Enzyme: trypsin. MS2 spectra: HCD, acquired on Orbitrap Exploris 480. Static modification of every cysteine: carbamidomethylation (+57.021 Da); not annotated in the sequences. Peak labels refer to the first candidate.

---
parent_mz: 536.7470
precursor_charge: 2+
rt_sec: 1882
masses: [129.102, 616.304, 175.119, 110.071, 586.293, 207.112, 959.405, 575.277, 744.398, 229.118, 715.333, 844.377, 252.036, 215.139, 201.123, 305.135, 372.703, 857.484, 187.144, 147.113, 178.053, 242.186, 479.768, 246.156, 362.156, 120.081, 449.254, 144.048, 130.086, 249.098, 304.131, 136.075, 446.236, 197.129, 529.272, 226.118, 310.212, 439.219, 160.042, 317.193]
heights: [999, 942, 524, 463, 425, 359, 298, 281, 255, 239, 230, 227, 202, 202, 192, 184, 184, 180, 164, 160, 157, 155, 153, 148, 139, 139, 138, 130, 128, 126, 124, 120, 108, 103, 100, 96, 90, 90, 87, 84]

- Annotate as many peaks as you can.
  175.119 → y1
246.156 → y2
529.272 → y5
586.293 → y6
715.333 → y7
844.377 → y8
959.405 → y9
229.118 → b2
201.123 → a2

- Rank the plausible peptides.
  {"LDEEGGPEAR": 0.99}

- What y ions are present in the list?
  y1, y2, y5, y6, y7, y8 and y9.

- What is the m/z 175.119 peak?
  m/z 175.119 is y1: the last residue (R), charge 1+.

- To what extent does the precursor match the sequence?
  The m/z should be 536.7489 in theory, so the error is -3.6 ppm.